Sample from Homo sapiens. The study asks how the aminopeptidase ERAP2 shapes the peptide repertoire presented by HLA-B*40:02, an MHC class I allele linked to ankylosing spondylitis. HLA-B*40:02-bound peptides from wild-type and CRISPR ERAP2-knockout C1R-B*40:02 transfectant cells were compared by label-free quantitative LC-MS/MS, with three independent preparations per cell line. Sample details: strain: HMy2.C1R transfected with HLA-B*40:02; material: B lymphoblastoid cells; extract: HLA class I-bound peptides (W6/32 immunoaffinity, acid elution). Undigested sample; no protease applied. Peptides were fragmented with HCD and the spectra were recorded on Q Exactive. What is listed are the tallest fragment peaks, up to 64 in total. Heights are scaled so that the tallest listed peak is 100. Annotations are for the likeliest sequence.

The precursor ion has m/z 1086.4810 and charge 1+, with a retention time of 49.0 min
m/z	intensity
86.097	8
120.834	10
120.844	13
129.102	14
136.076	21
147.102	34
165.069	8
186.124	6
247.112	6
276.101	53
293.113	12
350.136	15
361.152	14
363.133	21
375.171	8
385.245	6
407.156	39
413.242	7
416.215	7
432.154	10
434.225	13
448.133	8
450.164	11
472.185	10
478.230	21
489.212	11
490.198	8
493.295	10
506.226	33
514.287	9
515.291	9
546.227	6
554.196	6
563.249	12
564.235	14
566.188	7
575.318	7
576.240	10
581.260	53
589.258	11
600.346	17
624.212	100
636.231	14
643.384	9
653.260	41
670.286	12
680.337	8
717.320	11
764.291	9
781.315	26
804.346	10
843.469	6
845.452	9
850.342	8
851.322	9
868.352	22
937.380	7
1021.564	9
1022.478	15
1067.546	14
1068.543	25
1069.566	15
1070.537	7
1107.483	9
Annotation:
ion	m/z
y4	434.225
y5 +M[+15.9949]	581.260
b2 +YE	293.113
b3 +N	407.156
b4 +V	506.226
b5 +M[+15.9949]	653.260
b6 +Q	781.315
b7 +S	868.352
y4-H2O	416.215
y5-H2O	563.249
y5-NH3	564.235
b5-CH4SO	589.258
b5-NH3	636.231
b6-CH4SO	717.320
b6-NH3	764.291
b7-H2O	850.342
b7-NH3	851.322
b8-H2O	937.380
a4	478.230
precursor-CH4SO	1022.478
internal-NVM[+15.9949]	361.152
internal-M[+15.9949]QS	363.133
internal-VM[+15.9949]Q	375.171
internal-M[+15.9949]QSS	450.164
internal-NVM[+15.9949]Q	489.212
internal-ENVM[+15.9949]	490.198
Imm-L/I	86.097
Imm-Y	136.076
Leading candidate: YENVM[+15.9949]QSSL
ID confidence: almost certain
Calculated mass: 1085.4699 Da
Matched intensity: 48%
Backbone bonds with an ion: 6 of 8
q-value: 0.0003
Protein: Tetratricopeptide repeat protein 14 (TTC14, Q96N46)
Position in protein: 247-255
Taxon: Homo sapiens